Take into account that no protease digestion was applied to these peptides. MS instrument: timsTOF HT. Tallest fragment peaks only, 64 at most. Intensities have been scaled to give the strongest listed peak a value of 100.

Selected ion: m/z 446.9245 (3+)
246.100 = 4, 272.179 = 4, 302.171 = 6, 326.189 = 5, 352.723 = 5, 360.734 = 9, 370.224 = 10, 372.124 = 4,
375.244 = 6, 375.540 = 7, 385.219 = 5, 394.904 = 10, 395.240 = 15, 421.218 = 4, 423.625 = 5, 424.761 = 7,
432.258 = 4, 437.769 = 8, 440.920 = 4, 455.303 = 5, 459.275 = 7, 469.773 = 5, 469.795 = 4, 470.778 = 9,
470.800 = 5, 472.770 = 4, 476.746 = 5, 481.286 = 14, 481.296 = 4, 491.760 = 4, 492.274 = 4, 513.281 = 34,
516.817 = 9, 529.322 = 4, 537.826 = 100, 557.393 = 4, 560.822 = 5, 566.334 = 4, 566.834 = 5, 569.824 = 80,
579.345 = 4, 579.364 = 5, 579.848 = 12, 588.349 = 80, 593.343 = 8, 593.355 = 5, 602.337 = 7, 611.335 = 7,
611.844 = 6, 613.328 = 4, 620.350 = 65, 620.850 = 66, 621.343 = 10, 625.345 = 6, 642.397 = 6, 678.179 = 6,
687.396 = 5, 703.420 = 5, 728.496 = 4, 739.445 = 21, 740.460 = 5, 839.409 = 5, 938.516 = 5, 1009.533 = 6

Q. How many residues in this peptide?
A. Residues: 11.

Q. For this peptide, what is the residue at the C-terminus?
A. Arginine, written R.

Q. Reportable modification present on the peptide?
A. Yes, namely oxidation on M5.

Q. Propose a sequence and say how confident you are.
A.
#1 VTLSM(+15.99)AYRLLR, probability 99%

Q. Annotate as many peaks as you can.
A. int TLS (302.171), y5 2+ (360.734), y7-CH4SO 2+ (437.769), precursor-H2O 3+ (440.920), y7 2+ (469.773), y8-CH4SO 2+ (481.286), y8 2+ (513.281), y9-CH4SO 2+ (537.826), y4 (557.393), y9-H2O 2+ (560.822), y9 2+ (569.824), y10-CH4SO 2+ (588.349), y10-H2O 2+ (611.335), y10-NH3 2+ (611.844), y10 2+ (620.350), y10 2+ M+1 (620.850), y5-NH3 (703.420), y7 (938.516)

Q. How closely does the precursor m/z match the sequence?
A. The calculated m/z is 446.9236, so the error is +2.0 ppm.

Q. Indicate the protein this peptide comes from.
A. Microsomal glutathione S-transferase 1 (Mgst1, Q91VS7), residues 140 to 150.